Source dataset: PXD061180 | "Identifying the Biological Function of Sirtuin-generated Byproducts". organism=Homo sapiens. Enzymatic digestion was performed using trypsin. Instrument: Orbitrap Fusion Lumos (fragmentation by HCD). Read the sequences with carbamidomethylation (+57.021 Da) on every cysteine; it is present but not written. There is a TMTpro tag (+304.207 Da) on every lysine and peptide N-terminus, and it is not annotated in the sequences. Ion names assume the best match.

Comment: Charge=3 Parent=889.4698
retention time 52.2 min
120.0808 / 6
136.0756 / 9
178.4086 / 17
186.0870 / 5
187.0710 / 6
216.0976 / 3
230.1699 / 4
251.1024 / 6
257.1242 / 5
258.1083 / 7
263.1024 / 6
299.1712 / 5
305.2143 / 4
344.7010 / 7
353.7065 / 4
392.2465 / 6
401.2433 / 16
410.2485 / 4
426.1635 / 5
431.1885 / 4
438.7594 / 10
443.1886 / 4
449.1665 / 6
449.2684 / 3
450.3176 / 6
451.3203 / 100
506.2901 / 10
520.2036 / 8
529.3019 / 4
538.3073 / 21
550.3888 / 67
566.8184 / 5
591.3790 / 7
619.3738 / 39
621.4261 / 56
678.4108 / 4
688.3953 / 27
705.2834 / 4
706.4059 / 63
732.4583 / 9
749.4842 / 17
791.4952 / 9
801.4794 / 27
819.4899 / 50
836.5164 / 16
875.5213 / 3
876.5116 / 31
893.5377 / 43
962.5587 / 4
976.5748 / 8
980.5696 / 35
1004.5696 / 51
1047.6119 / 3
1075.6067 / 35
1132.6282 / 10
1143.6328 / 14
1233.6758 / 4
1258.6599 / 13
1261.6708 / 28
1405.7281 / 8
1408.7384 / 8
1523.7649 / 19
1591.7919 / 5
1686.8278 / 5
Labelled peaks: [(120.0808, "imm(F)"), (136.0756, "imm(Y)"), (186.0870, "GQ internal"), (187.0710, "GE internal"), (216.0976, "SQ internal"), (251.1024, "YS internal"), (257.1242, "GQA internal"), (258.1083, "AGE internal"), (263.1024, "FD internal"), (299.1712, "IGQ internal"), (305.2143, "cleaved tag"), (392.2465, "b1"), (410.2485, "y5-17^2"), (426.1635, "FDY internal"), (438.7594, "y6-17^2"), (449.1665, "GEFD internal"), (449.2684, "b2"), (451.3203, "y1"), (506.2901, "b3"), (550.3888, "y2"), (591.3790, "a4"), (619.3738, "b4"), (621.4261, "y3"), (678.4108, "a5"), (688.3953, "b5-18"), (706.4059, "b5"), (732.4583, "y4-17"), (749.4842, "y4"), (791.4952, "a6"), (801.4794, "b6-18"), (819.4899, "b6"), (836.5164, "y5"), (875.5213, "y6-18"), (876.5116, "b7"), (893.5377, "y6"), (962.5587, "y7-18"), (976.5748, "a8"), (980.5696, "y7"), (1004.5696, "b8"), (1047.6119, "a9"), (1075.6067, "b9"), (1132.6282, "b10"), (1143.6328, "y8"), (1233.6758, "a11"), (1258.6599, "y9"), (1261.6708, "b11"), (1405.7281, "y10"), (1408.7384, "b12"), (1523.7649, "b13"), (1591.7919, "y12"), (1686.8278, "b14")]
Candidate peptides:
  SGGLSIGQAGEFDYSGSQAVK (99%)
Modifications: only the fixed ones | Calculated monoisotopic mass: 2665.3845 Da | Mass error: +1.2 ppm | Matched intensity: 90% | Cleavages seen: 20 of 20 | Source protein: Carbamoyl-phosphate synthase [ammonia], mitochondrial (CPS1, P31327) | Species: Homo sapiens | Specificity: one end was not made by the enzyme | Order taken from the database: none